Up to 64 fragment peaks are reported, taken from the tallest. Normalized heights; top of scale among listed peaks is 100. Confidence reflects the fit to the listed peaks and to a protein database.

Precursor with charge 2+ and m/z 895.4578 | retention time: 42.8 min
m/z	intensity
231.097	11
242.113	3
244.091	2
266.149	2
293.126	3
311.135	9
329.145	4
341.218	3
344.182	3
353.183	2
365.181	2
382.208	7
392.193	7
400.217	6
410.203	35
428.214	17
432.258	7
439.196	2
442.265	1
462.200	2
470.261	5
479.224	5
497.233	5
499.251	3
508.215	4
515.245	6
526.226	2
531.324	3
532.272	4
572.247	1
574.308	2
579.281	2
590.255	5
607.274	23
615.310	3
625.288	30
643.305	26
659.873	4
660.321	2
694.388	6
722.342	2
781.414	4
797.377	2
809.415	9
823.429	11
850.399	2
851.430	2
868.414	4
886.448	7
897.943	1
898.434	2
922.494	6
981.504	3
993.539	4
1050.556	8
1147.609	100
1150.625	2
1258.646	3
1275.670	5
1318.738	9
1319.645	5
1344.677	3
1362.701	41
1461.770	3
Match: SGPSVSQPGAIDYVSAVR
Confidence: 99%
PTMs: none; Error: +0.2 ppm; Explained intensity: 74%; Bonds covered: 13 of 17; Precursor neutral mass: 1788.901 Da; Residues the ladder does not order: S1-G2, S15-R18
Peak assignments: 432.258 y4 | 531.324 y5 | 694.388 y6 | 809.415 y7 | 922.494 y8 | 993.539 y9 | 1050.556 y10 | 1147.609 y11 | 574.308 y11²⁺ | 1275.670 y12 | 1362.701 y13 | 1461.770 y14 | 823.429 y16²⁺ | 242.113 b3 | 329.145 b4 | 428.214 b5 | 515.245 b6 | 643.305 b7 | 797.377 b9 | 868.414 b10 | 981.504 b11 | 1258.646 y12-NH3 | 311.135 b4-H2O | 410.203 b5-H2O | 497.233 b6-H2O | 625.288 b7-H2O | 722.342 b8-H2O | 850.399 b10-H2O | 400.217 a5 | 615.310 a7 | 886.448 prec-H2O²⁺ | 499.251 internal-PSVSQ

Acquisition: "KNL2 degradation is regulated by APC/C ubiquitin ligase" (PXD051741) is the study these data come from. The sample was obtained from Arabidopsis thaliana. The sample: extract: IgG bead affinity purification, in-gel tryptic digest. Proteolysis: trypsin. Instrument used: maXis.